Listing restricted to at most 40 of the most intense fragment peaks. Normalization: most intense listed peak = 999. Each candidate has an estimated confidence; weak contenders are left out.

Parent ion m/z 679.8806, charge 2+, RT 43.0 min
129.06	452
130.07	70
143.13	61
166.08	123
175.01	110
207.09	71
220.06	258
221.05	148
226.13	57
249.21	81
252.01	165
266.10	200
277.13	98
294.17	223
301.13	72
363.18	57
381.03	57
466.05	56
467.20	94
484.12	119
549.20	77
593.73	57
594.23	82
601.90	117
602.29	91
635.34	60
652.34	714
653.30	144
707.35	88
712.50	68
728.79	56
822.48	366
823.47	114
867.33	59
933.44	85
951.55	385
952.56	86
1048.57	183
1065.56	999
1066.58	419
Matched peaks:
mz,ion
175.01,y1 +R
484.12,y4 +PIV
652.34,y6 +PA
822.48,y8 +GL
951.55,y9 +E
1065.56,y10 +N
601.90,y11(2+) +H
294.17,b2 +[Carbamidomethyl]-VH
594.23,b5 +NEG
707.35,b6 +L
635.34,y6-NH3
933.44,y9-H2O
1048.57,y10-NH3
277.13,b2-NH3
129.06,a1
266.10,a2
467.20,y4-NH3 or y9-H2O(2+)
653.30,y6+i
823.47,y8+i
952.56,y9+i
1066.58,y10+i
Assignment: [Carbamidomethyl]-VHNEGLPAPIVR
Reliability: low
Also possible: VH[Carbamidomethyl]NEGLPAPIVR - very low
Measured neutral mass: 1357.747 Da

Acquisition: Proteolysis: trypsin. Fragmentation type: HCD. Expect fragment mass errors of up to 0.5 m/z.